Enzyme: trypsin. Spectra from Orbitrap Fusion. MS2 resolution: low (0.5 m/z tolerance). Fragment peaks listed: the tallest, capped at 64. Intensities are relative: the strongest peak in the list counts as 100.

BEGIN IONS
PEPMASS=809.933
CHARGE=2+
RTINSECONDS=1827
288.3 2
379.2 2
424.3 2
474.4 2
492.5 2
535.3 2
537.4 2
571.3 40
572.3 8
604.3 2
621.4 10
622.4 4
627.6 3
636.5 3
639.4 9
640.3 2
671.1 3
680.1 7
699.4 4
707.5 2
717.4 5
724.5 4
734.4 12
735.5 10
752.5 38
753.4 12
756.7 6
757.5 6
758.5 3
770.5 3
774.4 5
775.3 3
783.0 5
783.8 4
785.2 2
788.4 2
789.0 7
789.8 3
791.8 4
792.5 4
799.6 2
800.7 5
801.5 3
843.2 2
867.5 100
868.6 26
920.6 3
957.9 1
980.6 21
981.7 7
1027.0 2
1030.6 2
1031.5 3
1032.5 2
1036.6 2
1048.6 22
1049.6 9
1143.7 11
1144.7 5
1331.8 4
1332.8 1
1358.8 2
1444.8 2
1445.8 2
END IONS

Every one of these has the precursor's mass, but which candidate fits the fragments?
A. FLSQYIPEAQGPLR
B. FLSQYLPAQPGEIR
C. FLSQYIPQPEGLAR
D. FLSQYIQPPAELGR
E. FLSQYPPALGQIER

Choice B (FLSQYLPAQPGEIR). Matches among the b and y ions: 14 for A, 17 for B, 11 for C, 11 for D and 8 for E.

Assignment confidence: secure, 99%
Ion assignments:
288.3	y2 +IR
474.4	y4 +GE
571.3	y5 +P
699.4	y6 +Q
770.5	y7 +A
867.5	y8 +P
980.6	y9 +L
1143.7	y10 +Y
636.5	y11^2+ +Q
680.1	y12^2+ +S
639.4	b5
752.5	b6 +L
920.6	b8 +PA
1048.6	b9 +Q
1331.8	b12 +PGE
1444.8	b13 +I
621.4	b5-H2O
734.4	b6-H2O
1030.6	b9-H2O
1031.5	b9-NH3
724.5	a6
572.3	y5 13C
640.3	b5 13C
868.6	y8 13C
981.7	y9 13C
1032.5	b9-NH3 13C
1049.6	b9 13C
1144.7	y10 13C
1332.8	b12 13C
1445.8	b13 13C